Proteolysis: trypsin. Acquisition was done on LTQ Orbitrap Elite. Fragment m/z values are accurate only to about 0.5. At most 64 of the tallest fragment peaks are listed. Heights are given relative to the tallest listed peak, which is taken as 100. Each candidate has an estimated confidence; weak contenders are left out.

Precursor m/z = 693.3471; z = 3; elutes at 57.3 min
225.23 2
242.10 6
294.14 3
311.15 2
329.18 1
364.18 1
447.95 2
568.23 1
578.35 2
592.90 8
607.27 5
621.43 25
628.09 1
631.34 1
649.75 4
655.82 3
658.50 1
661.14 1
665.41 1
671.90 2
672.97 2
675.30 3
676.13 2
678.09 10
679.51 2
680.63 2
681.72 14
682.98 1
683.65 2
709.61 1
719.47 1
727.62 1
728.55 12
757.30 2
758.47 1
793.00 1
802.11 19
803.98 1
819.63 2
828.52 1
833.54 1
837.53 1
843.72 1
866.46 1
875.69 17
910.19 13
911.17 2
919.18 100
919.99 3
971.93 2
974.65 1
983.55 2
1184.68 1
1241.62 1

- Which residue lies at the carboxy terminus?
  R (arginine).

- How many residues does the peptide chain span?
  18 residues.

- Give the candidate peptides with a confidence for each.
  LQSFFTIGPQMAHGWTTR 0.99

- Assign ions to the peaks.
  * 592.90 = y10 2+
* 621.43 = y11 2+
* 678.09 = y12 2+
* 728.55 = y13 2+
* 802.11 = y14 2+
* 875.69 = y15 2+
* 919.18 = y16 2+
* 655.82 = y17 3+
* 242.10 = b2
* 910.19 = y16-H2O 2+
* 649.75 = y17-H2O 3+

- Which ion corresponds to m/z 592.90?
  That peak, m/z 592.90, is y10 2+: the last 10 residues (PQMAHGWTTR), charge 2+.

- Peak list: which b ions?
  b2.

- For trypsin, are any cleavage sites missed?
  No site was missed.